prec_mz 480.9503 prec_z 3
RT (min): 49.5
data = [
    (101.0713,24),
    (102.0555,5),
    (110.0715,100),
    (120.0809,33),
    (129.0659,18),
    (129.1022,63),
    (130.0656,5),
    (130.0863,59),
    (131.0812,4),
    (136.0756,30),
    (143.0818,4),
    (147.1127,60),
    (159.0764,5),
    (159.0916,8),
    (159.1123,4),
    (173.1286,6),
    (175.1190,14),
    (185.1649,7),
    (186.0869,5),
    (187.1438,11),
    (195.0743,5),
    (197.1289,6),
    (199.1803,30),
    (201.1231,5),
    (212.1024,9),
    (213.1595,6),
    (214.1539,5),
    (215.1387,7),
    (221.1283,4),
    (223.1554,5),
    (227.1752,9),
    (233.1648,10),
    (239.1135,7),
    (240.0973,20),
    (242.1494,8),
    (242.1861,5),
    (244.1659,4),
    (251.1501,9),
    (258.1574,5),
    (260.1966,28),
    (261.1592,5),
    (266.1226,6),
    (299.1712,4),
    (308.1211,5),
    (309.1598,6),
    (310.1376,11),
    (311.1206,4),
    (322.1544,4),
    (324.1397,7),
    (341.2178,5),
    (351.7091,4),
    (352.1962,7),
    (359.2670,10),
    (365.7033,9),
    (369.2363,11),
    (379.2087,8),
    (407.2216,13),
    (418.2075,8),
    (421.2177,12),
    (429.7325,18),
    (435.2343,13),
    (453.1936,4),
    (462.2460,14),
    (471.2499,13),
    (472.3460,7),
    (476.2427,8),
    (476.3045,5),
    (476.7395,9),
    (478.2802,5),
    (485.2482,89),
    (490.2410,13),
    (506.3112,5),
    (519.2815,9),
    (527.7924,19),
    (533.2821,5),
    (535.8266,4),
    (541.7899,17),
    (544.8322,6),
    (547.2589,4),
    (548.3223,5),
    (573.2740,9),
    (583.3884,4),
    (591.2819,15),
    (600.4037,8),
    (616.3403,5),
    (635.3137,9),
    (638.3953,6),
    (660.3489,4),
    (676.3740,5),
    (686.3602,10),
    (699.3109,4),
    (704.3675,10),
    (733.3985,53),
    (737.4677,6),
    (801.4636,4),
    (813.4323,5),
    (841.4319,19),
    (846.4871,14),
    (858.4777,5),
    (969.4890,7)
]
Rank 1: (-17.03)-QQLHTLHQIVLK 99%
Modified residues: cyclisation to pyroglutamate on the N-terminus
Monoisotopic mass: 1439.8249 Da
Precursor mass error: +2.9 ppm
Share of listed intensity explained: 61%
Backbone bonds with an ion: 10 of 11
From protein: Exosome complex component 10 homolog (Rrp6, Q9VFF3)
Observed mass: 1439.829 Da
Order taken from the database: Q1-Q2
Fragment assignments:
immonium Q	101.0713
immonium H	110.0715
y1-H2O	129.1022
y1-NH3	130.0863
y1	147.1127
internal IV-CO	185.1649
internal TL-CO	187.1438
internal TL-H2O	197.1289
a2	212.1024
internal IV	213.1595
internal QL-CO	214.1539
internal TL	215.1387
internal LH-CO	223.1554
internal HT	239.1135
b2	240.0973
internal QL	242.1494
y2-H2O	242.1861
internal LH	251.1501
y2	260.1966
internal HQ	266.1226
internal QIV	341.2178
internal LHT	352.1962
y3	359.2670
y6²⁺	369.2363
internal QLH	379.2087
b7²⁺	421.2177
a4	462.2460
y4	472.3460
b8-H2O²⁺	476.2427
y8²⁺	476.3045
b8-NH3²⁺	476.7395
internal HQIV	478.2802
b8²⁺	485.2482
b4	490.2410
b9-NH3²⁺	533.2821
y9-H2O²⁺	535.8266
b9²⁺	541.7899
y9²⁺	544.8322
b5-H2O	573.2740
b5	591.2819
y5	600.4037
a6	676.3740
b6-H2O	686.3602
b6	704.3675
y6	737.4677
a7	813.4323
b7	841.4319
b8	969.4890

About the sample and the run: The sample material stems from Drosophila melanogaster. Digestion: trypsin. Spectra from Q Exactive, fragmentation method HCD.